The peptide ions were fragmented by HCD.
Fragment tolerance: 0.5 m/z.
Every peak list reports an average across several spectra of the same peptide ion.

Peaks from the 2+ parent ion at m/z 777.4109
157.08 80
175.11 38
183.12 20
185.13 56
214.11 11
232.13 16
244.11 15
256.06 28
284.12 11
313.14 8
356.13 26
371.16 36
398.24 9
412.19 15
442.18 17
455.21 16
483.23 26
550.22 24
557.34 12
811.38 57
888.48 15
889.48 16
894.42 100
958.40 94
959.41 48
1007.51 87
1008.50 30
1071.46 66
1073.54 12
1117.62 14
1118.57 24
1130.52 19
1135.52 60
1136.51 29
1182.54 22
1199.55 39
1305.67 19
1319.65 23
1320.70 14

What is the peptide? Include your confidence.
ALGLQLFNFDM[Oxidation]IR (confident, 99%)

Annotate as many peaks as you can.
175.11 is y1; 550.22 is y4; 811.38 is y6; 958.40 is y7; 1071.46 is y8; 1199.55 is y9; 185.13 is b2; 483.23 is b5; 1182.54 is y9-NH3; 214.11 is a3; 455.21 is a5; 157.08 is a2 or y1-H2O; 959.41 is y7 M+1

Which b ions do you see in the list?
b2 and b5.